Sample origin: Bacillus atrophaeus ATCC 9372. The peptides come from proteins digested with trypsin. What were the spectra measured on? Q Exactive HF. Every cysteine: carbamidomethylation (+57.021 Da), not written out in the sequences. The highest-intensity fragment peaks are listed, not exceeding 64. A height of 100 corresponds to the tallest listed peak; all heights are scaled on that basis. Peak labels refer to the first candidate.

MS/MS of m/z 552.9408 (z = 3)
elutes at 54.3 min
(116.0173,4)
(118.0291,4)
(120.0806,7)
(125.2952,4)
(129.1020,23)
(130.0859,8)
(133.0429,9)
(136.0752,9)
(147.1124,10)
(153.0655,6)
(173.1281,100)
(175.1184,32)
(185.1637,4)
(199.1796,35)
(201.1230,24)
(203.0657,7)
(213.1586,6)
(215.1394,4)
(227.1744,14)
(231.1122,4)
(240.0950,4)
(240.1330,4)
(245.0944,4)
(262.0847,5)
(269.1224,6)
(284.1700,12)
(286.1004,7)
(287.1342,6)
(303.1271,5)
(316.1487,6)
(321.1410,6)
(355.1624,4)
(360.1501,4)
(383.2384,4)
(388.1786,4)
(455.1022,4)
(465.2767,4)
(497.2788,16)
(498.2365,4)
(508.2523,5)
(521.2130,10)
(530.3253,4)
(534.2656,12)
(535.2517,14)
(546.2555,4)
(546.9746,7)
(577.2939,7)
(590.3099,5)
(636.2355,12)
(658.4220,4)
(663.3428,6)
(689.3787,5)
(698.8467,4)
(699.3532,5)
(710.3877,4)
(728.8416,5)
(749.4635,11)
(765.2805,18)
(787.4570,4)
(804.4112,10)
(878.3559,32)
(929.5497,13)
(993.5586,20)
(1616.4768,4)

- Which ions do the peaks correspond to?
  147.1124 y_1; 284.1700 y_2; 383.2384 y_3; 749.4635 y_7; 993.5586 y_9; 497.2788 y_9++; 577.2939 y_10++; 728.8416 y_13++; 201.1230 b_2; 316.1487 b_3; 129.1020 y_1-H2O; 130.0859 y_1-NH3; 929.5497 y_9-CH4SO; 465.2767 y_9-CH4SO++; 173.1281 a_2; 498.2365 internal PM(+15.99)GPV; 133.0429 C(cam) immonium

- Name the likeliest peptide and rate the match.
  SLDSTCPM(+15.99)GPVLVHK (prob. 0.99)

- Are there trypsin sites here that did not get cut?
  None present.

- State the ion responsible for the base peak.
  The ion a_2 gives the peak at m/z 173.1281; it corresponds to the first 2 residues (SL), charge 1+, minus CO.